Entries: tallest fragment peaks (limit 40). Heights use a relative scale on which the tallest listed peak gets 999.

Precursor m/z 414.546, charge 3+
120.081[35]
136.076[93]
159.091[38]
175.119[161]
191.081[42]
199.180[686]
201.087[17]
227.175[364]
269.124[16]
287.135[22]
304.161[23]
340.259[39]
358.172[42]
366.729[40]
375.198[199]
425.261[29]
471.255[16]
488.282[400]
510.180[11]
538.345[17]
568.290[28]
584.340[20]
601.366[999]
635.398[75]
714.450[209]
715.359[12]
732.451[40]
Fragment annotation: 175.119 -> y1 +R, 425.261 -> y3 +LH, 538.345 -> y4 +L, 635.398 -> y5 +P, 732.451 -> y6 +P, 366.729 -> y6^2+, 510.180 -> b3 +YWC(+57.02), 136.076 -> Imm-Y, 159.091 -> Imm-W
Peptide call: YWC(+57.02)PPLLHR (prob. 0.90)
Formula: C59H84N16O12S; Calculated mass: 1240.6175 Da; Intensity explained: 14%; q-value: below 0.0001; Species: Homo sapiens; Order not shown by the fragments: Y1-C3, L7-H8

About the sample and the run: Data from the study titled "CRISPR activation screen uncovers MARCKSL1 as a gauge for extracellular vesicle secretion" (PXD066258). The sample was sourced from Homo sapiens. Enzyme used for proteolysis: trypsin. The technique used to fragment the peptides was HCD.